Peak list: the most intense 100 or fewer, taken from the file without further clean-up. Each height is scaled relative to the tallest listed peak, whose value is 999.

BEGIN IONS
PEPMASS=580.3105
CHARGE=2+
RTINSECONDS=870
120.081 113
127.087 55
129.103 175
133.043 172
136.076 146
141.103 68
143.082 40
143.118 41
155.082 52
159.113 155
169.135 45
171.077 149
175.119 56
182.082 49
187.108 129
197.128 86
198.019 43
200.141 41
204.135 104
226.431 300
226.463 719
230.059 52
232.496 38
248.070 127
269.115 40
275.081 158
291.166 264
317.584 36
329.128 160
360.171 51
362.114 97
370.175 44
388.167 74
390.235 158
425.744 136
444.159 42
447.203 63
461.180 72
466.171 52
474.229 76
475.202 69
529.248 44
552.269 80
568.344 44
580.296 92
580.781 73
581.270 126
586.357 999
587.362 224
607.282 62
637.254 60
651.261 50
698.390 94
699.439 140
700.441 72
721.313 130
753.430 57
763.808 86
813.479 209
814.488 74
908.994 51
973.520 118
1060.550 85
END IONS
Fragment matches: 204.135 y2; 291.166 y3; 390.235 y4; 586.357 y6; 699.439 y7; 813.479 y8; 973.520 y9; 1060.550 y10; 187.108 b2; 461.180 b4; 129.103 y1-H2O; 568.344 y6-H2O; 329.128 b3-H2O; 444.159 b4-NH3; 159.113 a2; 362.114 internal SC(+57.02)N; 388.167 internal C(+57.02)NI; 133.043 imm C(cam); 587.362 y6 iso1; 700.441 y7 iso1; 814.488 y8 iso1
Proposed peptide: VSC(+57.02)NIPVVSGK (prob. 99%)
Molecular formula: C49H86N14O16S
Share of listed intensity explained: 47%
Protein: Fibrinogen beta chain (FGB, P02675)
Position in protein: 229-239
Species: Homo sapiens
Neutral mass: 1158.606 Da
Residues whose order the peaks leave open: P6-V7, G10-K11

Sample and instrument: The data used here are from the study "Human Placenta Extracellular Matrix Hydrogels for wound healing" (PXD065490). This one is from Homo sapiens. Sample details: material: decellularized placental extracellular matrix. Enzyme: trypsin. These spectra were measured on Orbitrap Exploris 480.